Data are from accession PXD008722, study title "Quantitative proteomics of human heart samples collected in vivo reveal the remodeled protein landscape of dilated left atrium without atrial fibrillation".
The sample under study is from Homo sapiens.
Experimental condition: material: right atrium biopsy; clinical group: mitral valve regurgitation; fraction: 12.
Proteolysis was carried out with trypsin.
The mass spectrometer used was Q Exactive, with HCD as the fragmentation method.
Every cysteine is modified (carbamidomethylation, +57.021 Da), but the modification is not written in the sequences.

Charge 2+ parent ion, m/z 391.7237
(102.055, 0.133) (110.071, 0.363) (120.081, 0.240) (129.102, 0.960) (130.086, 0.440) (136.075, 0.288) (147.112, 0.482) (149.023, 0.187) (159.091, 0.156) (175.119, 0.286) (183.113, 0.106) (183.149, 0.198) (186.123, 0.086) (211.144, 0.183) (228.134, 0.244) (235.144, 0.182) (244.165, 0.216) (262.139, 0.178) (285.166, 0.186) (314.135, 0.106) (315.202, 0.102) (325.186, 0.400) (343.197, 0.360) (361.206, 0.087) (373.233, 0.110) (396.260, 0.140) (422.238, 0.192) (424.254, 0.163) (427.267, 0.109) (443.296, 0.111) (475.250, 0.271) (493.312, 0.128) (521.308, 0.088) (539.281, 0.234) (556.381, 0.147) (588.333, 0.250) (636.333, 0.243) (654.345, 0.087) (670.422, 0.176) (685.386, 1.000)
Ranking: {"PPLNVDK": "99%"}
PTMs: none | Formula: C35H59N9O11 | Calculated mass: 781.4334 Da | Mass error: -0.7 ppm | Explained intensity: 57% | Backbone bonds with an ion: 6 of 6 | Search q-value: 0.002 | From protein: Ras-related protein M-Ras (MRAS, O14807) | Protein positions: 160-166 | Organism: Homo sapiens | Measured neutral mass: 781.433 Da | Peptide ends: one end was not made by the enzyme | Order taken from the database: none
Annotated peaks: 685.386 = y6, 129.102 = y1-18, 147.112 = y1, 130.086 = y1-17, 325.186 = int PLN, 343.197 = y6(2+), 475.250 = y4, 588.333 = y5, 636.333 = b6, 539.281 = int PLNVD, 422.238 = b4, 262.139 = y2, 424.254 = int PLNV, 493.312 = a5, 521.308 = b5, 361.206 = y3